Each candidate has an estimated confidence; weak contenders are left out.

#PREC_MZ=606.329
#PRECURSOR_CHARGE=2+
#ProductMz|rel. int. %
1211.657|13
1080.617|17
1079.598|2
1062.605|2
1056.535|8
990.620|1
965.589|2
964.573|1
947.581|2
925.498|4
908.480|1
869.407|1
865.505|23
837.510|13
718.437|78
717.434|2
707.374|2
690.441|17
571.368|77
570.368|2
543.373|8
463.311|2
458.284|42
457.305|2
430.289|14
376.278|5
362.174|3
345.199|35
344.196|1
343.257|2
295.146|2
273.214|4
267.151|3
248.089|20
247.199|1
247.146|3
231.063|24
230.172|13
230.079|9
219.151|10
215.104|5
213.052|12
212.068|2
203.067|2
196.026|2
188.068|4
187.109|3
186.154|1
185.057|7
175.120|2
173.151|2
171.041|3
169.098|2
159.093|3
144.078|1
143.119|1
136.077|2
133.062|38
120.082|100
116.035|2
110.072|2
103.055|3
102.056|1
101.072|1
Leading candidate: (tmt)-DILFFVDN (prob. 0.99)
Modifications: a TMT 6/10/11-plex tag on the N-terminus
Calculated mass: 1210.6437 Da
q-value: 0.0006
Observed mass: 1210.643 Da
Peptide ends: one end was not made by the enzyme
Order not shown by the fragments: none
Annotation:
mz,ion
116.035,y1-NH3
120.082,imm F
133.062,y1
187.109,int VD-CO
215.104,int VD
219.151,int FV-CO
230.079,y2-H2O
230.172,whole tag
231.063,y2-NH3
247.146,int FV
248.089,y2
267.151,int FF-CO
295.146,int FF
345.199,b1
362.174,int FVD
430.289,a2
458.284,b2
543.373,a3
571.368,b3
690.441,a4
718.437,b4
837.510,a5
865.505,b5
964.573,b6
1079.598,b7
1211.657,precursor

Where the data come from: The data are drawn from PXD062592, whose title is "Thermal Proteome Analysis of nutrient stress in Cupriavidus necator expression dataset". Organism: Cupriavidus necator H16. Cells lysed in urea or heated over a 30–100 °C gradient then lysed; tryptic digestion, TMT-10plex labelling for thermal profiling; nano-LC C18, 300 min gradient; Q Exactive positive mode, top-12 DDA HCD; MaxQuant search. Sample details: strain: H16; material: cells. The sample was digested using trypsin. The measurements were made on Q Exactive. The peak lists were processed by MaxQuant, which moves fragments of known charge to their 1+ m/z.